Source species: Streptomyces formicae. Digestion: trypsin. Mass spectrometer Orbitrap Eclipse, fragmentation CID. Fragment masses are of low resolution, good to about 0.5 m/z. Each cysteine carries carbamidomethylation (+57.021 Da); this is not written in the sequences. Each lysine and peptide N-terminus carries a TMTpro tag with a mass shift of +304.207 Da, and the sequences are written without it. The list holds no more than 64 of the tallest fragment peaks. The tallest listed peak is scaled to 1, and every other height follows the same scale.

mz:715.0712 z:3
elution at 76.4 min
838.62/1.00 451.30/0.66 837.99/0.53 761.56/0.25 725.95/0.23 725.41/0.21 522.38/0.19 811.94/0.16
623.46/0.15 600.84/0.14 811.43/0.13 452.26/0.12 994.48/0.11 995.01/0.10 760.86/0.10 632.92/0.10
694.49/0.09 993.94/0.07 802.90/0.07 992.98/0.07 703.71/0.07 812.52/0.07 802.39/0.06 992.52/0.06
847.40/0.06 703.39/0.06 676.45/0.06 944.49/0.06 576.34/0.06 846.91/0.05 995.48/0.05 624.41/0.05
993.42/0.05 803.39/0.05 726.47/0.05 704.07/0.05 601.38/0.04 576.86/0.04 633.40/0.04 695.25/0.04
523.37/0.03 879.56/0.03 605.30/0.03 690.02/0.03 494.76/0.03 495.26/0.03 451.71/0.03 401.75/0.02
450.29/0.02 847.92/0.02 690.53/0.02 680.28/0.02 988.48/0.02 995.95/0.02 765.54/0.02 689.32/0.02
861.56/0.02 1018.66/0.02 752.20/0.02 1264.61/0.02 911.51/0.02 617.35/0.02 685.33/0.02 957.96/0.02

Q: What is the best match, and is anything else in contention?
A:
- AAINGAADYLNAATAK - 99%

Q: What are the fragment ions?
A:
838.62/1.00 [?] 451.30/0.66 [y1] 837.99/0.53 [b15-H2O++] 761.56/0.25 [?] 725.95/0.23 [?] 725.41/0.21 [b12++] 522.38/0.19 [y2] 811.94/0.16 [?]
623.46/0.15 [y3] 600.84/0.14 [?] 811.43/0.13 [b14++] 452.26/0.12 [?] 994.48/0.11 [?] 995.01/0.10 [?] 760.86/0.10 [b13++] 632.92/0.10 [b10++]
694.49/0.09 [y4] 993.94/0.07 [?] 802.90/0.07 [?] 992.98/0.07 [?] 703.71/0.07 [?] 812.52/0.07 [?] 802.39/0.06 [?] 992.52/0.06 [y7]
847.40/0.06 [?] 703.39/0.06 [?] 676.45/0.06 [y4-H2O] 944.49/0.06 [?] 576.34/0.06 [b9++] 846.91/0.05 [?] 995.48/0.05 [?] 624.41/0.05 [y3 isotope]
993.42/0.05 [?] 803.39/0.05 [?] 726.47/0.05 [?] 704.07/0.05 [?] 601.38/0.04 [?] 576.86/0.04 [?] 633.40/0.04 [?] 695.25/0.04 [?]
523.37/0.03 [y2 isotope] 879.56/0.03 [y6] 605.30/0.03 [?] 690.02/0.03 [b11++] 494.76/0.03 [b8++] 495.26/0.03 [?] 451.71/0.03 [?] 401.75/0.02 [?]
450.29/0.02 [?] 847.92/0.02 [?] 690.53/0.02 [?] 680.28/0.02 [?] 988.48/0.02 [b8] 995.95/0.02 [?] 765.54/0.02 [y5] 689.32/0.02 [?]
861.56/0.02 [y6-H2O] 1018.66/0.02 [?] 752.20/0.02 [?] 1264.61/0.02 [b10] 911.51/0.02 [?] 617.35/0.02 [?] 685.33/0.02 [?] 957.96/0.02 [?]